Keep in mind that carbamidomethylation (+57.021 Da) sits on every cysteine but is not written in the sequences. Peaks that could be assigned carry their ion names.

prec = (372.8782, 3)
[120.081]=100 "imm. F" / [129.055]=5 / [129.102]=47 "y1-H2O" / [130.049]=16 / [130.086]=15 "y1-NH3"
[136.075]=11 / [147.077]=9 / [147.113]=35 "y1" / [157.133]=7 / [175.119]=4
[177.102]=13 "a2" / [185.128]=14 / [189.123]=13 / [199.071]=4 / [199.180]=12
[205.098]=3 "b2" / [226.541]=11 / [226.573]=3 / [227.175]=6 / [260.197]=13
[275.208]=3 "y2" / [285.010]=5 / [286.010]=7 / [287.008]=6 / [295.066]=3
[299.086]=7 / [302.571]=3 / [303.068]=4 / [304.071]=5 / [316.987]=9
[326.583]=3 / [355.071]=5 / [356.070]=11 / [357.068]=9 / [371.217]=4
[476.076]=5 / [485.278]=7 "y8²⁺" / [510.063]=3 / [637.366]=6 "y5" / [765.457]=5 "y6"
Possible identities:
* FGFKNFTKK (prob. 99%)
PTMs: none
Cleavages seen: 6 of 8
Protein's organism: Fervidobacterium pennivorans

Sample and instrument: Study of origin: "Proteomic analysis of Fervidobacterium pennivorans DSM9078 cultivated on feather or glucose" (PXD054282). Sample organism: Fervidobacterium pennivorans DSM 9078. Recorded for this sample: strain: DSM 9078; genome: CP003260. Protease used: trypsin. Analysis was carried out on Orbitrap Exploris 480.